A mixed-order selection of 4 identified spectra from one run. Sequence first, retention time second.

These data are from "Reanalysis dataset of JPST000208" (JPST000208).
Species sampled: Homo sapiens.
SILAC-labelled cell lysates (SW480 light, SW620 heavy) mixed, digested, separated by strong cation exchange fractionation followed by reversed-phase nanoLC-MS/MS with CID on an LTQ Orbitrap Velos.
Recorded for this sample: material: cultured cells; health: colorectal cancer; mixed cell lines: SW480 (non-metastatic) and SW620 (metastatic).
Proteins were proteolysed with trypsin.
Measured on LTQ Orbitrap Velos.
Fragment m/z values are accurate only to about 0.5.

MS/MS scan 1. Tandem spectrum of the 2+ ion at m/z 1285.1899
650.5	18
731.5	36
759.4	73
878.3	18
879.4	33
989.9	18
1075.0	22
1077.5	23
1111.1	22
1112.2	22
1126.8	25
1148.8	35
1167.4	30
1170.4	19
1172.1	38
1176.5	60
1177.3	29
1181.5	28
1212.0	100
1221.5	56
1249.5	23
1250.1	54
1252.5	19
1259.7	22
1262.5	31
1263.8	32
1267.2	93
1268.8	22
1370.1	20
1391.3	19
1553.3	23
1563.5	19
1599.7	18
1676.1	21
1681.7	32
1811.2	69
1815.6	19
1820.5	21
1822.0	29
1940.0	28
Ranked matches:
* AHVLAASVEQATENFLEKGDKIAK (prob. 99%)
Ions assigned: b7 = 650.5, b8-H2O = 731.5, y7 = 759.4, b9 = 878.3, y20^2 = 1075.0, b11 = 1077.5, y10 = 1148.8, b22^2 = 1176.5, y22^2 = 1181.5, b23^2 = 1212.0, y23^2 = 1250.1, y11 = 1262.5, y14 = 1563.5, b16 = 1681.7
Retention time: 62.8 min

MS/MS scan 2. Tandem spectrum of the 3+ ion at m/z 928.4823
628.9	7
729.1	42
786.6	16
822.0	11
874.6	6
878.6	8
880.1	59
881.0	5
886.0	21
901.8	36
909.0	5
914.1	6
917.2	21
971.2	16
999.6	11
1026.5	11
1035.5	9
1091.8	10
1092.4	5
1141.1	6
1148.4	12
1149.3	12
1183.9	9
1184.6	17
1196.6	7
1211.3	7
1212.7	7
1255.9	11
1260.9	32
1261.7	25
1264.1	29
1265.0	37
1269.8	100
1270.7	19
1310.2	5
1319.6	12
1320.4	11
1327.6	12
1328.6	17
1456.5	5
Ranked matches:
* KQC(+57.02)ANLQNAIADAEQRGELALKDAR (prob. 99%)
Ions assigned: y11^2 = 628.9, y13^2 = 729.1, y7 or y14^2 = 786.6, y15^2 = 822.0, y16^2 = 878.6, y24^3 = 886.0, y17^2 = 914.1, y18^2 = 971.2, b18^2 = 999.6, y19-NH3^2 or y19-H2O^2 = 1026.5, y19^2 = 1035.5, y20^2 or b20^2 = 1091.8, b21^2 or y21^2 = 1148.4, y22^2 = 1183.9, b11 = 1212.7, b23-H2O^2 = 1260.9, y23^2 = 1264.1, b23^2 = 1269.8, b12 = 1327.6, y24^2 = 1328.6
Retention time: 61.8 min

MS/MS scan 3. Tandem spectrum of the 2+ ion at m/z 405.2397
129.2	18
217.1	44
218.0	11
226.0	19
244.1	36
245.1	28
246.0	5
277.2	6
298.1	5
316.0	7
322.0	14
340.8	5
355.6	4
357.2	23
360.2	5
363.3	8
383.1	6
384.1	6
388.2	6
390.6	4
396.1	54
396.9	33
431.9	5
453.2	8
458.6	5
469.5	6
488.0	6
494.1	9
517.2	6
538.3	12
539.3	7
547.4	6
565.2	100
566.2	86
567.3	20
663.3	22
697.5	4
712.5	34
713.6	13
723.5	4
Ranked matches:
* RSPQPPK (prob. 90%)
Ions assigned: a1 or y1-H2O = 129.2, y2 or b2 = 244.1, p-H2O^2 = 396.1, a5 = 538.3, b6 = 663.3
Retention time: 25.6 min

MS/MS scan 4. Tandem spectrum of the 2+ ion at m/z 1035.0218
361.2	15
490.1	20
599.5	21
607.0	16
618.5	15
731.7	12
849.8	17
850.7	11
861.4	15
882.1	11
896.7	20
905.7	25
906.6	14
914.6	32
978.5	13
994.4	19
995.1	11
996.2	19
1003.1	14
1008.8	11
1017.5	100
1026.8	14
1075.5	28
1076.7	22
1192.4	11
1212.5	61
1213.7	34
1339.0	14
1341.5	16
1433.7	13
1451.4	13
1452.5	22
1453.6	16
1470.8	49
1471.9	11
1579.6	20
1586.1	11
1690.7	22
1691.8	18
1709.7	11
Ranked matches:
* LKELDEEHSQELKEWR (prob. 99%)
Ions assigned: y2 = 361.2, y3 = 490.1, b5 = 599.5, y9^2 = 607.0, y4 = 618.5, y13^2 = 849.8, y14^2 = 914.6, y15^2 = 978.5, b8 = 994.4, p-NH3^2 = 1026.8, y8 = 1075.5, y8 iso1 = 1076.7, b10-NH3 = 1192.4, y9 = 1212.5, y9 iso1 = 1213.7, y10 = 1341.5, b12-H2O = 1433.7, b12 = 1451.4, y11 = 1470.8, y11 iso1 = 1471.9, b13 = 1579.6, b14-H2O = 1690.7
Retention time: 31.7 min